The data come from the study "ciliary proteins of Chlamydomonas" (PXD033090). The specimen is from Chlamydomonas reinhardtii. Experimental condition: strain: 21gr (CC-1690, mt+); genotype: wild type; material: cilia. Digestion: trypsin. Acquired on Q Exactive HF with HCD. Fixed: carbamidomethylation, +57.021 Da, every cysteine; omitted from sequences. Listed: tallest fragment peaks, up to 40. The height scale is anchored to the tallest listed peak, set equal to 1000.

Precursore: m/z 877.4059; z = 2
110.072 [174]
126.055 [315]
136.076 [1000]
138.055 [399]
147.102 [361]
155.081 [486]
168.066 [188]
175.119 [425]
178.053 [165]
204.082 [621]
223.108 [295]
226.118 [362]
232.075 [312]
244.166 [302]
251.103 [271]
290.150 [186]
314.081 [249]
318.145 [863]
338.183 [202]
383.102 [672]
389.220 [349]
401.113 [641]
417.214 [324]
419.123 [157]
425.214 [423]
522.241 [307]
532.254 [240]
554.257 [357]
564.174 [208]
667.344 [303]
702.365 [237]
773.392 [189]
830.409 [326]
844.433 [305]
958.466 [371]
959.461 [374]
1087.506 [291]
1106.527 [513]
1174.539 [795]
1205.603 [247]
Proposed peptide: CAPGYVFDAAGICQPK
Confidence in the match: 99%
Mods: only the fixed ones | Calculated mass: 1752.7964 Da | Matched intensity: 40% | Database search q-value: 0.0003 | Peptide ends: one end was not made by the enzyme
Explained peaks: 136.076 imm. Y, 204.082 a2, 226.118 int. APG, 232.075 b2, 244.166 y2, 318.145 int. PGY, 417.214 int. PGYV, 532.254 y4, 702.365 y6, 773.392 y7, 844.433 y8, 959.461 y9, 1106.527 y10, 1205.603 y11